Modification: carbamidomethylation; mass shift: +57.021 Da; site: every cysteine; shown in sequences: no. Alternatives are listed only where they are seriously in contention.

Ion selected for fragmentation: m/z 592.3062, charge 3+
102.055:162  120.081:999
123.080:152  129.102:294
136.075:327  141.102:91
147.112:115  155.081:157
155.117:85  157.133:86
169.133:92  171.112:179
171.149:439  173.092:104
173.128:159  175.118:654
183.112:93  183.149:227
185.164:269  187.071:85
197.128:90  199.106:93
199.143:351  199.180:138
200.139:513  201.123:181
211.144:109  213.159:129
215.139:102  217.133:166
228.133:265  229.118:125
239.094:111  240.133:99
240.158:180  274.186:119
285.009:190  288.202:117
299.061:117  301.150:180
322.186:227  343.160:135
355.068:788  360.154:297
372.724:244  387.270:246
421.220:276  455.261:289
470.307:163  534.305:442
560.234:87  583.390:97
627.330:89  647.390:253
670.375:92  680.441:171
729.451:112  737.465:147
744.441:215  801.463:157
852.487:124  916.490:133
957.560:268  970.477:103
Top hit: VVTPFDAEN(deam)GPLIM(ox)VR
Probability correct: 99%
Could also be: nothing close
Molecular formula: C79H127N19O25S; Error: -0.2 ppm; Intensity explained: 42%; Bonds covered: 9 of 15; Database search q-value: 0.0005; Neutral mass: 1773.897 Da
Peak assignments:
* 175.118 = y1
* 274.186 = y2
* 421.220 = y3
* 534.305 = y4
* 647.390 = y5
* 744.441 = y6
* 372.724 = y6^2
* 801.463 = y7
* 916.490 = y8
* 199.143 = b2
* 470.307 = y4-CH4SO
* 583.390 = y5-CH4SO
* 680.441 = y6-CH4SO
* 737.465 = y7-CH4SO
* 852.487 = y8-CH4SO
* 171.149 = a2
* 360.154 = internal-PFD
* 560.234 = internal-PFDAE
* 102.055 = E immonium
* 120.081 = F immonium

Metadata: The biological source of the sample is Stylophora pistillata. The sample: material: skeleton (cleaned skeletal powder); treatment: BS3 cross-linking; extract: EDTA-insoluble skeletal organic matrix. Digestion was done with trypsin. MS instrument: Q Exactive HF.